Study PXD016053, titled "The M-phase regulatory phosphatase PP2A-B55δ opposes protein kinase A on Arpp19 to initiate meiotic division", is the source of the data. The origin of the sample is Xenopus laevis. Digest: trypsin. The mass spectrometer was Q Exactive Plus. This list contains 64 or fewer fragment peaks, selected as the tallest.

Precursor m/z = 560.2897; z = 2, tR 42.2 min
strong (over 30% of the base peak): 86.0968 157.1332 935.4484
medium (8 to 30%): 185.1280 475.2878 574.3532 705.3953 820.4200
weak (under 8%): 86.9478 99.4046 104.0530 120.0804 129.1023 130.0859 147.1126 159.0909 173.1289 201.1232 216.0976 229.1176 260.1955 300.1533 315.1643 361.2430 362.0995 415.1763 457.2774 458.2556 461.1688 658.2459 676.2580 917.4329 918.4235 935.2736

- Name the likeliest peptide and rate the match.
  ALDDMVNTLK 0.99

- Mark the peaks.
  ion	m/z
imm(L/I)	86.0968
imm(M)	104.0530
y1-H2O	129.1023
y1-NH3	130.0859
y1	147.1126
a2	157.1332
b2	185.1280
internal-LD-CO	201.1232
internal-NT	216.0976
internal-LD	229.1176
y2	260.1955
b3	300.1533
internal-VNT	315.1643
y3	361.2430
internal-DDM	362.0995
b4	415.1763
y4-H2O	457.2774
y4-NH3	458.2556
internal-DDMV	461.1688
y4	475.2878
y5	574.3532
y6	705.3953
y7	820.4200
y8-H2O	917.4329
y8-NH3	918.4235
y8	935.4484